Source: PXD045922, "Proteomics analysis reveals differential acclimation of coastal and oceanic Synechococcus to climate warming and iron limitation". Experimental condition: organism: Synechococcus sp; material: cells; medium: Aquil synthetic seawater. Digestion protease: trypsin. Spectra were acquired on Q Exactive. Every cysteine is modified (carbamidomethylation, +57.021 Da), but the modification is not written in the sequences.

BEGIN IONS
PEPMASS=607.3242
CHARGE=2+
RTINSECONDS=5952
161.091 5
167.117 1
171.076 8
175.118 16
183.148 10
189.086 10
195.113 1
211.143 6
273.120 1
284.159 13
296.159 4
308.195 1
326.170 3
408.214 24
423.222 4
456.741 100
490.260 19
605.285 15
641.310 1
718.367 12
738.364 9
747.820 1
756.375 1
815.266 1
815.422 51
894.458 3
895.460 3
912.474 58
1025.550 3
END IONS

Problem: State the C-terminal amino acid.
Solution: Arginine, written R.

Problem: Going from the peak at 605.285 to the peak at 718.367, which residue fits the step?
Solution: That is a gap of 113.082, so it matches leucine or isoleucine (L/I) (residue mass 113.084).

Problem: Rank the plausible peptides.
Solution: TSLPPIDSIDR [confident, 99%]

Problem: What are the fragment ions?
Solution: {"y8^2": 456.741, "y8": 912.474, "y7": 815.422, "y7^2": 408.214, "y4": 490.260, "y1": 175.118, "y5": 605.285, "b3-H2O": 284.159, "y6": 718.367, "internal LP-CO": 183.148, "b2": 189.086, "b2-H2O": 171.076, "internal LP": 211.143, "a2": 161.091, "internal PPID": 423.222, "y8-H2O+i": 895.460, "y8-H2O": 894.458, "internal PID": 326.170, "y9": 1025.550, "internal LPP": 308.195, "internal PIDSID": 641.310, "y2-NH3": 273.120, "internal PP-CO": 167.117, "internal PP": 195.113}